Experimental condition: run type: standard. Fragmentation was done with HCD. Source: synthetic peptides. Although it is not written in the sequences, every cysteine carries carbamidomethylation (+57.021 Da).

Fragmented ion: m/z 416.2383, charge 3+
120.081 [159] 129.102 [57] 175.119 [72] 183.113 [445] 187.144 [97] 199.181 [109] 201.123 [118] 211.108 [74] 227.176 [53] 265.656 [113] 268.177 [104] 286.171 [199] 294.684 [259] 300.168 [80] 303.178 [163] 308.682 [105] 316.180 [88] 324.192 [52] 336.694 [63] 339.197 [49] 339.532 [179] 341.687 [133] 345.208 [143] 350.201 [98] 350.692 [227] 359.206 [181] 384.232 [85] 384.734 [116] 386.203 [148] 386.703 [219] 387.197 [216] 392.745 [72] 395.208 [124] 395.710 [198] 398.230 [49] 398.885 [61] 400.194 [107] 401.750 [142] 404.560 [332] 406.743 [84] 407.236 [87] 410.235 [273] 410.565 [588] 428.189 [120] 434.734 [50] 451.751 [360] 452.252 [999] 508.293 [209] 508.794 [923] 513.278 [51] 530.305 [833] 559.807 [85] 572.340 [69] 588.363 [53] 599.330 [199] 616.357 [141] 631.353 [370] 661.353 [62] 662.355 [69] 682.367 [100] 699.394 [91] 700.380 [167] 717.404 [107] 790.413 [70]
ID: KRPSFTLNQR, near certain, 99%
Modified residues: none | Calculated monoisotopic mass: 1245.6942 Da | Precursor mass error: -0.9 ppm | Bond coverage: 5 of 9 | Observed mass: 1245.693 Da
Peaks accounted for: {"120.081": "imm. F", "175.119": "y1", "265.656": "y4(2+)", "268.177": "b2-NH3", "300.168": "b5-NH3(2+)", "303.178": "y2", "308.682": "b5(2+)", "316.180": "y5(2+)", "350.201": "b6-H2O(2+)", "350.692": "b6-NH3(2+)", "359.206": "b6(2+)", "400.194": "y3-NH3", "406.743": "b7-H2O(2+)", "407.236": "b7-NH3(2+)", "410.235": "p-H2O(3+)", "410.565": "p-NH3(3+)", "513.278": "y4-NH3", "530.305": "y4", "559.807": "y9(2+)", "588.363": "a5", "599.330": "b5-NH3", "616.357": "b5", "631.353": "y5", "699.394": "b6-H2O", "700.380": "b6-NH3", "717.404": "b6"}